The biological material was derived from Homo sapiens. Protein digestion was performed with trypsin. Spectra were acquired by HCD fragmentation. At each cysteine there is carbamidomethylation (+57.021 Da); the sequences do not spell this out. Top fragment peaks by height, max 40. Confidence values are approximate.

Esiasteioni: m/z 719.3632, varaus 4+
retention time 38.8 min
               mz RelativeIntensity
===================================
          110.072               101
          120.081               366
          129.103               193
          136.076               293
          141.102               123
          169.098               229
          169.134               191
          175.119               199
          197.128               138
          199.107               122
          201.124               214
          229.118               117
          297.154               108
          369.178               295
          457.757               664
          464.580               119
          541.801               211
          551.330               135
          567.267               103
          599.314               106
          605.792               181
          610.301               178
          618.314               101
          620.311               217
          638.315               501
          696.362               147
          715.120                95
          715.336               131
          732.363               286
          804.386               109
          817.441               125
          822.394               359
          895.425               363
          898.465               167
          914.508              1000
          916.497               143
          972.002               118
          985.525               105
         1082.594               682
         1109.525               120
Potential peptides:
* PAEAPTAPSPAQTLENSEPAPVSQLQSR isolated at M+1	90%
Mods: none; Formula: C122H197N35O45; Backbone bonds with an ion: 10 of 27; Species: Homo sapiens
Matched peaks: 141.102 a2; 169.098 b2; 169.134 int(PV-CO); 175.119 y1; 197.128 int(PV); 199.107 int(PT); 297.154 int(PAQ); 369.178 b4; 457.757 y8^2; 541.801 y10^2; 567.267 b6; 620.311 b7-H2O; 638.315 b7; 804.386 b9-H2O; 817.441 y7; 822.394 b9; 914.508 y8; 985.525 y9; 1082.594 y10